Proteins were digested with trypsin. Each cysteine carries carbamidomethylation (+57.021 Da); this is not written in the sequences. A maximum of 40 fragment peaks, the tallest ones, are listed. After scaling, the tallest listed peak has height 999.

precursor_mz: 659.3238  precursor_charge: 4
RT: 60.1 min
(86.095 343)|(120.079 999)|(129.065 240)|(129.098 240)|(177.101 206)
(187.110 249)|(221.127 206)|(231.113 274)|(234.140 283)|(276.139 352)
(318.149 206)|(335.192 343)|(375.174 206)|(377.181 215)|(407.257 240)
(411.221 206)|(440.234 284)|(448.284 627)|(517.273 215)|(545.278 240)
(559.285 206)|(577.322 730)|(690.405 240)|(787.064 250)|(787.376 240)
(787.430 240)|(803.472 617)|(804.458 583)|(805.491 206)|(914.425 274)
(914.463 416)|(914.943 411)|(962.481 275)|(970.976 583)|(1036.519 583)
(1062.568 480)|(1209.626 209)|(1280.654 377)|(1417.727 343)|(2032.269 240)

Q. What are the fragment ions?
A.
234.140,y2 +SK
335.192,y3 +T
448.284,y4 +L
577.322,y5 +E
690.405,y6 +L
804.458,y7 +N
1280.654,y11
914.425,y16++
970.976,y17++ +I
129.065,b2 +AG
276.139,b3 +F
377.181,b4 +T
787.430,y7-NH3
545.278,b6-H2O
187.110,int. SV
318.149,int. SVM
86.095,imm. L/I
120.079,imm. F

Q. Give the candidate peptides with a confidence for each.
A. AGFTSVMIDASHHAFEENLELTSK
Certainty: 0.99

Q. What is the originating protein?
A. Fructose-bisphosphate aldolase (fba, P56109, Helicobacter pylori), residues 96 to 119.

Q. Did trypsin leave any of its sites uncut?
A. No.